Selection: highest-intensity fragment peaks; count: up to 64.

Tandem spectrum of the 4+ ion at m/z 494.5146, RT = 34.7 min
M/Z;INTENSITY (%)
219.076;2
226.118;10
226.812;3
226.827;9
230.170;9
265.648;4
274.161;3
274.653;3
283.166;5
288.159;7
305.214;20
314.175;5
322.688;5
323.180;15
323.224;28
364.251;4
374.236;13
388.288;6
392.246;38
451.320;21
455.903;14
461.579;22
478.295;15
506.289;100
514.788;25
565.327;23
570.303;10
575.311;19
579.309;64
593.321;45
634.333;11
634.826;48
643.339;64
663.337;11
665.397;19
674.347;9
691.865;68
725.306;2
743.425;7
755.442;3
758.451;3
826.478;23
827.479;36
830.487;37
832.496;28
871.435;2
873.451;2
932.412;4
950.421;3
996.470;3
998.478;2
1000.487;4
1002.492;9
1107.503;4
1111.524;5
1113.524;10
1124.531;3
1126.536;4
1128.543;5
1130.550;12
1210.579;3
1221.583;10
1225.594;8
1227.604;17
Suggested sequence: [TMTpro]-SNSPQEERYEK[TMTpro] - very strong
Formula: C72[13C]14H137N19[15N]4O29
Mass error: -0.5 ppm
Intensity explained: 60%
Cleavages seen: 8 of 10
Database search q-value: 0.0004
Precursor neutral mass: 1974.029 Da
Stretches of unproven order: E7-R8, Y9-E10
Fragment matches: 226.118: int(PQ); 305.214: cleaved tag; 364.251: a1; 392.246: b1; 451.320: y1; 461.579: y8(3+); 478.295: a2; 506.289: b2; 514.788: y5(2+); 565.327: a3; 570.303: y6-18(2+); 575.311: b3-18; 579.309: y6(2+); 593.321: b3; 634.333: y7-18(2+); 634.826: y7-17(2+); 643.339: y7(2+); 691.865: y8(2+); 743.425: y3

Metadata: Proteins were proteolysed with trypsin. Instrument of acquisition: Orbitrap Fusion Lumos.